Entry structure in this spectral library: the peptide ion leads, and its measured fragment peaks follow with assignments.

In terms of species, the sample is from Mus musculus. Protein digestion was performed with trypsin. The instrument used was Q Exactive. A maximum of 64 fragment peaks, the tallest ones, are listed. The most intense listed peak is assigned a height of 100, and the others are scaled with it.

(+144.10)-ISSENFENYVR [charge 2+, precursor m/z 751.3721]
110.071 <33>, 120.081 <20> imm. F, 124.087 <6>, 136.076 <40> imm. Y,
138.055 <7>, 145.109 <100> whole tag, 158.092 <9> y1-NH3, 159.092 <8>,
163.118 <13>, 169.134 <6>, 171.113 <6>, 175.119 <52> y1,
183.149 <6>, 228.181 <9>, 230.198 <19> a1, 244.093 <6> EN internal,
244.177 <6>, 257.161 <8> y2-NH3, 258.193 <26> b1, 260.136 <8>,
272.172 <9>, 274.187 <7> y2, 291.215 <55>, 345.224 <7> b2,
388.268 <14>, 391.160 <7> ENF internal, 402.245 <8>, 414.249 <6> b3-H2O,
420.258 <7>, 428.228 <6>, 437.251 <7> y3, 472.288 <6>,
482.284 <8>, 499.337 <15>, 503.294 <6>, 521.305 <8>,
529.311 <16>, 534.265 <9> y4-NH3, 544.359 <6>, 551.294 <22> y4,
561.301 <12> b4, 588.296 <10>, 589.296 <20>, 598.406 <7>,
650.351 <7>, 666.359 <16>, 675.342 <16> b5, 695.418 <9>,
763.412 <19>, 806.439 <9>, 808.507 <7>, 827.403 <9> y6,
860.464 <13>, 905.506 <11>, 907.571 <9>, 924.422 <6> y7-NH3,
941.446 <19> y7, 1020.654 <7>, 1065.495 <7> b8, 1070.490 <7> y8,
1157.521 <13> y9, 1227.537 <6> y10-NH3, 1244.555 <62> y10, 1357.638 <42>
Reliability: 0.99

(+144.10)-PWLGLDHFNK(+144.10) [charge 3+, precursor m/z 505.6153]
101.071 <5>, 110.071 <51> imm. H, 120.081 <50> imm. F, 132.102 <6>,
136.076 <20>, 145.108 <30> whole tag, 158.092 <5>, 159.092 <10> imm. W,
163.118 <14>, 173.128 <8>, 175.119 <16>, 219.134 <8>,
228.183 <8>, 246.157 <8>, 256.144 <10>, 258.193 <10>,
274.151 <5>, 279.134 <9>, 284.139 <12>, 291.215 <100> y1,
292.178 <7>, 301.198 <5>, 322.187 <11>, 345.196 <7> y4++,
353.204 <5>, 363.690 <5>, 388.232 <10> y2-NH3, 388.268 <6>,
390.284 <15>, 392.262 <6>, 397.195 <5>, 404.299 <14>,
405.258 <30> y2, 406.220 <9>, 414.247 <11>, 422.288 <8>,
430.718 <6>, 438.283 <18>, 447.232 <5>, 466.290 <5>,
491.333 <6>, 492.738 <6>, 515.261 <6>, 526.277 <7>,
527.331 <8>, 528.256 <7>, 541.326 <7> b3, 550.262 <11>,
552.327 <29> y3, 560.276 <6>, 561.279 <9>, 565.359 <13>,
593.316 <6>, 598.349 <13> b4, 631.356 <8>, 680.348 <6>,
689.385 <8> y4, 726.373 <9>, 752.436 <6>, 771.358 <7>,
826.459 <32> b6, 865.509 <7>, 974.516 <7> y7, 1087.602 <5> y8
Reliability: 0.99

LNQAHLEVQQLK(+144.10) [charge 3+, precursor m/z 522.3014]
101.071 <15> imm. Q, 110.071 <29> imm. H, 129.066 <7>, 136.076 <5>,
145.108 <16> whole tag, 175.119 <14>, 183.113 <13>, 197.128 <5>,
207.138 <7>, 209.103 <9> AH internal, 211.108 <9> b2-NH3, 228.134 <11> b2,
240.098 <13>, 243.109 <8> NQ internal, 251.150 <12> HL internal, 257.677 <7>,
278.175 <8>, 291.215 <100> y1, 320.135 <6>, 321.707 <7>,
322.187 <6> AHL internal, 337.162 <5> QAH internal, 361.220 <5>, 362.182 <7> HLE-H2O internal,
380.193 <6> HLE internal, 404.299 <72> y2, 413.703 <6>, 427.702 <5>,
451.201 <7>, 460.288 <6>, 500.609 <7>, 504.254 <11>,
514.348 <13> y3-H2O, 515.331 <38> y3-NH3, 517.383 <13>, 519.266 <5>,
532.358 <15> y3, 536.293 <10> a5, 547.264 <8> b5-NH3, 564.288 <18> b5,
588.279 <6>, 618.340 <5>, 626.364 <9>, 642.401 <6> y4-H2O,
643.391 <23> y4-NH3, 646.427 <7>, 652.341 <10>, 660.347 <7> b6-NH3,
660.416 <6> y4, 677.373 <14> b6, 678.360 <7>, 693.331 <12>,
694.352 <10>, 717.336 <6>, 759.486 <7> y5, 789.391 <16> b7-NH3,
792.400 <6>, 806.416 <28> b7, 871.502 <6> y6-NH3, 888.537 <9>,
898.397 <6>, 905.484 <13> b8, 984.587 <5> y7-NH3, 1001.612 <8> y7
Reliability: 0.99

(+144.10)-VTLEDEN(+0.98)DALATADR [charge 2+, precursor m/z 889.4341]
136.076 <4>, 145.108 <57> whole tag, 157.108 <5> y1-H2O, 158.092 <11> y1-NH3,
173.092 <6> AT internal, 175.119 <100> y1, 178.211 <7>, 185.128 <5> AL internal,
187.144 <7>, 216.182 <27> a1, 226.119 <4>, 230.113 <4>,
244.177 <34> b1, 245.075 <5> ED internal, 273.119 <13> y2-NH3, 288.119 <5> TAD internal,
290.145 <7> y2, 291.215 <6>, 300.156 <5> DAL internal, 302.098 <8> N(+0.98)DA internal,
304.162 <4>, 317.229 <4> a2, 327.213 <14> b2-H2O, 339.202 <5>,
342.092 <6>, 344.155 <9> y3-NH3, 345.225 <38> b2, 359.155 <4> ATAD internal,
361.183 <4> y3, 414.283 <10>, 425.204 <4>, 430.312 <13> a3,
431.139 <4> EN(+0.98)DA internal, 440.299 <10> b3-H2O, 445.203 <11> y4-NH3, 458.309 <19> b3,
462.231 <10> y4, 466.242 <12>, 516.235 <5> y5-NH3, 533.268 <13> y5,
559.359 <4> a4, 587.351 <19> b4, 646.350 <4> y6, 699.372 <5> y7-H2O,
702.381 <21> b5, 717.388 <85> y7, 788.388 <5>, 814.404 <7> y8-H2O,
831.422 <11> b6, 832.415 <90> y8, 858.394 <7>, 901.436 <9>,
929.431 <11>, 930.419 <8> y9-NH3, 947.443 <32> y9, 1058.475 <7> y10-H2O,
1061.474 <7> b8, 1076.482 <30> y10, 1132.515 <8> b9, 1191.511 <16> y11,
1302.540 <5> y12-H2O, 1320.554 <9> y12, 1433.631 <8> y13, 1534.690 <14> y14
Reliability: 0.99